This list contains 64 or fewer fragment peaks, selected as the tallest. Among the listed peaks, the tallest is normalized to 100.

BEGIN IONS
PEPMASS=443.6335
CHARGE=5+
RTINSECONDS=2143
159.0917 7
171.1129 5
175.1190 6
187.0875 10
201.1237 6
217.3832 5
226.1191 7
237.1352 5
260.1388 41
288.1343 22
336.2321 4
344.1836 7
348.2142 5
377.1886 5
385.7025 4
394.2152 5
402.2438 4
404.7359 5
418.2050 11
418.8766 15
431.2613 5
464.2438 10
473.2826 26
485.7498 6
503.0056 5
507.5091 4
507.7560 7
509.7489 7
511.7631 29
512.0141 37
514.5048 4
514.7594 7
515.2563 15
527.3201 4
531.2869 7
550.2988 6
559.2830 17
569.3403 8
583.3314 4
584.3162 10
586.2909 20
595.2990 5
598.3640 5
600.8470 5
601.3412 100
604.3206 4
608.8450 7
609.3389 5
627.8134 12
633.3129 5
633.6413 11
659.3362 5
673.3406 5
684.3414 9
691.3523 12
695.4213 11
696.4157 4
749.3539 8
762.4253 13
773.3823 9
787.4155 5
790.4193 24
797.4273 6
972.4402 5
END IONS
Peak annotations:
* 559.2830 = y10^2
* 418.8766 = y11^3
* 627.8134 = y11^2
* 509.7489 = y9^2
* 171.1129 = b2
* 431.2613 = y4
* 595.2990 = b16^3
Leading candidate: GINARYVSVHVDNSRDLGNK
Estimated probability: 90%
Mass error: +0.4 ppm | Intensity explained: 10% | Bond coverage: 5 of 19 | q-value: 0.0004 | Protein's organism: Mus musculus | Observed mass: 2213.131 Da | Order not fixed by the main ion series: G1-I2, N3-V9, D12-D16, L17-K20

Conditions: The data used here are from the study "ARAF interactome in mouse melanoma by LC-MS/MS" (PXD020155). The analysed material came from Mus musculus. Sample details: strain: NRAS-mutated mouse melanoma cells; material: cultured melanoma cells; medium: HAM F-12 with 10% fetal bovine serum; extract: anti-ARAF immunoprecipitation, on-bead tryptic digest. The proteins were cleaved with trypsin. MS instrument: Q Exactive HF-X | fragmentation: HCD.